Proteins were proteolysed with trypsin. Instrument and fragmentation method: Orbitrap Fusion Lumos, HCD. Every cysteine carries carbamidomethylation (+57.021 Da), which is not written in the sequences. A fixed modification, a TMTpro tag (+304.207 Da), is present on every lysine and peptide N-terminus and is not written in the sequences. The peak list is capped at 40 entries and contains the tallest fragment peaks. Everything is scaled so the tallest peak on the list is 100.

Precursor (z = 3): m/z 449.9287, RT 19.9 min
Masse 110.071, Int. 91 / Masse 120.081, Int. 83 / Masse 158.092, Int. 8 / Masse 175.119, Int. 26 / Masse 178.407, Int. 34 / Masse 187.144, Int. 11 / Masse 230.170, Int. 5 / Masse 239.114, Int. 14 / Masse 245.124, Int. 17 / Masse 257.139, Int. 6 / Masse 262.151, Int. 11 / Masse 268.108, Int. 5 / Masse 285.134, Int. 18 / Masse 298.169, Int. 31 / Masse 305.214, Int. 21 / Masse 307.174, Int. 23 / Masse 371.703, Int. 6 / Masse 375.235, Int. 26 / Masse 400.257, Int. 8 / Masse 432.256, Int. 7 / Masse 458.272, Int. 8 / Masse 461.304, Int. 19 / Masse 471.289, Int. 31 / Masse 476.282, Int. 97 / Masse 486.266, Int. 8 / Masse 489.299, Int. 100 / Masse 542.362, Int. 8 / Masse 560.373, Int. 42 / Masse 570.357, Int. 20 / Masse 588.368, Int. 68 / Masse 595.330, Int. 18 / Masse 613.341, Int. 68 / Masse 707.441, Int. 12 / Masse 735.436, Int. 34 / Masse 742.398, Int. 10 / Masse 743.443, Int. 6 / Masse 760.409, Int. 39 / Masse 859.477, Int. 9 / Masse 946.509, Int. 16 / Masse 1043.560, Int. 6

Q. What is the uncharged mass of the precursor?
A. In daltons, 1346.764, from (m/z − 1.00728) × 3.

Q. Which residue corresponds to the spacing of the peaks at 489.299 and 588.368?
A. The peaks are 99.069 apart, matching valine (V) with residue mass 99.068.

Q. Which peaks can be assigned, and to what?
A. 110.07: imm H | 120.08: imm F | 158.09: y1-NH3 | 175.12: y1 | 239.11: internal-HT | 245.12: y2-NH3 | 257.14: internal-FH-CO | 262.15: y2 | 285.13: internal-FH | 298.17: y5-H2O++ | 305.21: intact tag | 307.17: y5++ | 371.70: y6-H2O++ | 375.24: y3 | 458.27: y4-H2O | 461.30: a2 | 471.29: b2-H2O | 476.28: y4 | 489.30: b2 | 560.37: a3 | 570.36: b3-H2O | 588.37: b3 | 595.33: y5-H2O | 613.34: y5 | 707.44: a4 | 735.44: b4 | 742.40: y6-H2O | 760.41: y6 | 859.48: y7 | 946.51: y8

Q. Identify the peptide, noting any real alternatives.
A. PSVFHTLSR
Chance of being right: 0.99

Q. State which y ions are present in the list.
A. y1, y2, y3, y4, y5, y6, y7 and y8.

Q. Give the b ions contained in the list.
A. b2, b3 and b4.